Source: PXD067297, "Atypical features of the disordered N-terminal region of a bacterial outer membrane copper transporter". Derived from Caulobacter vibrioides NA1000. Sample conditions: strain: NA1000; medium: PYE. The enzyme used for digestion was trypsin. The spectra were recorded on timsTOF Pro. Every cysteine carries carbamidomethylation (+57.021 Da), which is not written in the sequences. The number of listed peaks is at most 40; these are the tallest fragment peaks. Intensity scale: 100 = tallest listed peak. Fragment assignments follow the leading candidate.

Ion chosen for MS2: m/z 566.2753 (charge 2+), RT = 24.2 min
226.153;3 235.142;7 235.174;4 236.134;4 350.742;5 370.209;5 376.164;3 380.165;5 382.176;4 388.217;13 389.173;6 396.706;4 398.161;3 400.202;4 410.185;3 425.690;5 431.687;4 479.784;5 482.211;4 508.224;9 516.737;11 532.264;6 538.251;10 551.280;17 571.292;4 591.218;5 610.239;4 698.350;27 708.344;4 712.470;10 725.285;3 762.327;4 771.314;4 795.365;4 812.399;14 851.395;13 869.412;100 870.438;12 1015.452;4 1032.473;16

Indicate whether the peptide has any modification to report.
Nope.

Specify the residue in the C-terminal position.
Lysine, K.

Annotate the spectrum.
388.217 (y4); 551.280 (y5 +Y); 698.350 (y6 +F); 869.412 (y8 +GN); 1032.473 (y9 +Y); 516.737 (y9 2+); 226.153 (y2-H2O); 370.209 (y4-H2O); 795.365 (y7-NH3); 851.395 (y8-H2O); 1015.452 (y9-NH3); 508.224 (y9-NH3 2+); 235.142 (a2)

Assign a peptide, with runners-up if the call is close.
VYGNFYGSPK (0.99)

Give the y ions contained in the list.
y4, y5, y6, y8 and y9.

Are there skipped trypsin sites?
None.

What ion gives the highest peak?
The peak at m/z 869.412 is y8: the last 8 residues (GNFYGSPK), charge 1+.

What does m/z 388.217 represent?
The signal at m/z 388.217 is annotated y4: the last 4 residues (GSPK), charge 1+.